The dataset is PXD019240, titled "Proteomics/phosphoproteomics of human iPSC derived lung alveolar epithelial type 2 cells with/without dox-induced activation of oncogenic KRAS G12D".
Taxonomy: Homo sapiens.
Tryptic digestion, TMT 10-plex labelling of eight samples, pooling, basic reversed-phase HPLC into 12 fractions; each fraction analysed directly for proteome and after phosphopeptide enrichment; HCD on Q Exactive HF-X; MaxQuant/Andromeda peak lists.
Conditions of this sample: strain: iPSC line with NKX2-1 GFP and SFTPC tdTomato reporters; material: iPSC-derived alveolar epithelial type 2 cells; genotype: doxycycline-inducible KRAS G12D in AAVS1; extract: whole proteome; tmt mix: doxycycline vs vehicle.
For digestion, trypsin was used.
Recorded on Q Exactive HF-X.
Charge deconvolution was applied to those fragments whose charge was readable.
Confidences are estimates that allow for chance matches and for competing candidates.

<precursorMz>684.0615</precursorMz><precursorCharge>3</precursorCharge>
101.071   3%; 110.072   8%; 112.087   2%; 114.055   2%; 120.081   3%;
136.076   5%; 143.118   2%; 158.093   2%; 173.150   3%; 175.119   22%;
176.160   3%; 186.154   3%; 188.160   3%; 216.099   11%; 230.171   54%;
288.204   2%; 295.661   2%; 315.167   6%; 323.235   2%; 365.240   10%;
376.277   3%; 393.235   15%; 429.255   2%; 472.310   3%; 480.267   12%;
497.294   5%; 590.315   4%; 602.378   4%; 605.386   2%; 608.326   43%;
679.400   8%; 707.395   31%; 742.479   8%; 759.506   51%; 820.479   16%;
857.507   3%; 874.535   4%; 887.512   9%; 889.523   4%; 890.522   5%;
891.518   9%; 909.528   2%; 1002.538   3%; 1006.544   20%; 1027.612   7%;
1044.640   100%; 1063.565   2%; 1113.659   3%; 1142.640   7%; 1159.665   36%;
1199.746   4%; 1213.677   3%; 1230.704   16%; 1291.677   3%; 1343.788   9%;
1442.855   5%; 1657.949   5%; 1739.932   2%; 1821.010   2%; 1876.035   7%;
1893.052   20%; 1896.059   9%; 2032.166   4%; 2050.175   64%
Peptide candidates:
* (+229.16)-YSQVLAN(+0.98)GLDNK(+229.16)LR | 0.99
Elemental formula: C85[13C]8H154N22[15N]2O27; Mass error: +0.1 ppm; Matched intensity: 83%; From protein: Small ribosomal subunit protein uS13 (RPS18, P62269); Organism: Homo sapiens; Order not shown by the fragments: none
Fragment ions:
mz,ion
1044.640,y7
2050.175,parent
230.171,tag ion
759.506,y4
608.326,b3
1159.665,y8
707.395,b4
175.119,y1
1006.544,b7
1230.704,y9
820.479,b5
393.235,b1
480.267,b2
216.099,int. SQ
365.240,a1
891.518,b6
1343.788,y10
679.400,a4
742.479,y4-NH3
1142.640,y8-NH3
1027.612,y7-NH3
315.167,int. SQV
1657.949,y13
136.076,imm. Y
1442.855,y11
874.535,y5
590.315,b3-H2O
1213.677,y9-NH3
857.507,y5-NH3
472.310,int. NK(+229.16)
101.071,imm. Q
1291.677,b10
158.093,y1-NH3
112.087,imm. R-NH3
429.255,y5-NH3²⁺
288.204,y2
323.235,y3²⁺
1063.565,b8